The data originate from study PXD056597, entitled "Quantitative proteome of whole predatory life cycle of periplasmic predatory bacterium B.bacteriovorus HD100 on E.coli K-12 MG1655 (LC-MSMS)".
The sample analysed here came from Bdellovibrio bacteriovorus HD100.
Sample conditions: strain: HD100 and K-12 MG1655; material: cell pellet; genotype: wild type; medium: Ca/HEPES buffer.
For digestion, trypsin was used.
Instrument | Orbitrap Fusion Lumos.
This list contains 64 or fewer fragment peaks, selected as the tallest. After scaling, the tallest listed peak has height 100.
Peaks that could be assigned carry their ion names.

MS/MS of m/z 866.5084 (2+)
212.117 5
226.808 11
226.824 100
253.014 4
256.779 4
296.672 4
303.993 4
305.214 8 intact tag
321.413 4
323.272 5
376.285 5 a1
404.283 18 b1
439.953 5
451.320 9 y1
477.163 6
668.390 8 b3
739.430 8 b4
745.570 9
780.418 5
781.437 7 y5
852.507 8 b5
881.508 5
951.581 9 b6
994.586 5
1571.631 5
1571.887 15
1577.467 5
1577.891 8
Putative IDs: {"(tmtpro)-VYTAIVSGGEK(tmtpro)": "secure, 99%"}
Mods: a TMTpro tag on the N-terminus and a TMTpro tag on K11; Molecular formula: C66[13C]14H132N14[15N]4O23; Calculated monoisotopic mass: 1731.0064 Da; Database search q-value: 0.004; Source protein: Uncharacterized protein (Bd0871, Q6MPI2); Residues: 137-147; Taxon: Bdellovibrio bacteriovorus; Neutral mass: 1731.002 Da; Order taken from the database: Y2-T3, S7-E10